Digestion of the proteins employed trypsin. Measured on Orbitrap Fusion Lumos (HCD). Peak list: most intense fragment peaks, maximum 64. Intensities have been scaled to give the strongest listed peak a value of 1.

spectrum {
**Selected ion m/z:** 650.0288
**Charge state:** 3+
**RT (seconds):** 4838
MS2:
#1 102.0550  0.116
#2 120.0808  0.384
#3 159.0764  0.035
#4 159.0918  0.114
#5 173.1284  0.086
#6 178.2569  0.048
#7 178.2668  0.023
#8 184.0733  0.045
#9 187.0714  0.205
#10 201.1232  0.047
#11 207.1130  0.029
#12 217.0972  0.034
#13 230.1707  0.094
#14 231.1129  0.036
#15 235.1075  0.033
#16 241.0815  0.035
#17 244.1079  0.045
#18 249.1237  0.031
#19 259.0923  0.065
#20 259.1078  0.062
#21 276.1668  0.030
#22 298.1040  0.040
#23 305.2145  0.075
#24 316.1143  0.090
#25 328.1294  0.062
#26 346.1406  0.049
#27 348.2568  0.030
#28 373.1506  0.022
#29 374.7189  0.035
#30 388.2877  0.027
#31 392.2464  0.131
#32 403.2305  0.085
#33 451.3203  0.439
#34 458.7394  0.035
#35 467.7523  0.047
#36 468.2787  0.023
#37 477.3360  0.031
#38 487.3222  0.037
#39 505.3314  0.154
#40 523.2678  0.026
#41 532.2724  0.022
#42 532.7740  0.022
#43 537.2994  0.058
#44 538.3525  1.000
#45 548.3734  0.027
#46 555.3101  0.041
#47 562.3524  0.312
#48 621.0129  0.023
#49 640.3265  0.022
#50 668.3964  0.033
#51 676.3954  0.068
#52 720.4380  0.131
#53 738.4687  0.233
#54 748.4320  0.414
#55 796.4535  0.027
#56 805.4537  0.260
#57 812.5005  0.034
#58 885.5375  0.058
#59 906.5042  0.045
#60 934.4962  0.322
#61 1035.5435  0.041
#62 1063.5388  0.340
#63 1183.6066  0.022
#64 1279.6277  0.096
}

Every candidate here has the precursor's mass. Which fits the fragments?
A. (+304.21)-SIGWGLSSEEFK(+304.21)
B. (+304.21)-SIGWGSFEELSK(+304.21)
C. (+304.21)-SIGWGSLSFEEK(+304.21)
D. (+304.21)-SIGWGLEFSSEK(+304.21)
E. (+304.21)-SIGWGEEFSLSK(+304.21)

Select E ((+304.21)-SIGWGEEFSLSK(+304.21)).

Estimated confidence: firm
Assigned peaks: 538.3525 is y2+, 451.3203 is y1+, 748.4320 is b4+, 120.0808 is imm. F, 1063.5388 is b7+, 934.4962 is b6+, 562.3524 is b3+, 805.4537 is b5+, 738.4687 is y4+, 187.0714 is int GE, 505.3314 is b2+, 392.2464 is b1+, 720.4380 is a4+, 102.0550 is imm. E, 159.0918 is imm. W, 1279.6277 is b9-H2O+, 316.1143 is int GEE, 173.1284 is int SL-CO, 305.2145 is tag ion, 259.0923 is int EE, 885.5375 is y5+, 201.1232 is int SL, 244.1079 is int GW, 906.5042 is a6+, 1035.5435 is a7+, 298.1040 is int GEE-H2O, 487.3222 is b2-H2O+, 159.0764 is int GE-CO, 241.0815 is int EE-H2O, 217.0972 is int FS-H2O, 235.1075 is int FS, 477.3360 is a2+, 207.1130 is int FS-CO, 373.1506 is int WGE